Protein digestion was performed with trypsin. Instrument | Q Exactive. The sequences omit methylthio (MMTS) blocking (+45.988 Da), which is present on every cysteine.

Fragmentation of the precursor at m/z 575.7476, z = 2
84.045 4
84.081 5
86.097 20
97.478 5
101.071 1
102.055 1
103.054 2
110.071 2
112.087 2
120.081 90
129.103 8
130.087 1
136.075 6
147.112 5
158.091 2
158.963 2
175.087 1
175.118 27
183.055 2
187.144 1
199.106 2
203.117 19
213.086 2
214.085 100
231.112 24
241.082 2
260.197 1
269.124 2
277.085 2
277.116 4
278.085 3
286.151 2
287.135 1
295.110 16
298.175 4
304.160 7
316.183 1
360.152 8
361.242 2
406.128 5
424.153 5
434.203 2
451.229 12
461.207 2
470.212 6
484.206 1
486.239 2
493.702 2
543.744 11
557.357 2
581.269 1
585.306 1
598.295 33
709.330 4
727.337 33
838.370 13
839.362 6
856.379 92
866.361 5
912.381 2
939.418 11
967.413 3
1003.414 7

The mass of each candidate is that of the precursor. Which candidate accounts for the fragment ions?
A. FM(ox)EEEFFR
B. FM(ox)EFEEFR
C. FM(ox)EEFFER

C, peptide FM(ox)EEFFER.

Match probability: 0.99
Identified fragments: 856.38 is y6; 120.08 is imm F; 598.30 is y4; 727.34 is y5; 175.12 is y1; 231.11 is b2-CH4SO; 295.11 is b2; 838.37 is y6-H2O; 451.23 is y3; 939.42 is y7-CH4SO; 543.74 is precursor-CH4SO++; 360.15 is b3-CH4SO; 304.16 is y2; 1003.41 is y7; 424.15 is b3; 406.13 is int M(ox)EE; 709.33 is y5-H2O; 277.12 is int EF; 84.05 is imm E-H2O; 277.09 is int M(ox)E; 158.09 is y1-NH3; 286.15 is y2-H2O; 493.70 is y7-NH3++; 434.20 is y3-NH3; 112.09 is imm R-NH3; 581.27 is y4-NH3; 287.14 is y2-NH3; 102.06 is imm E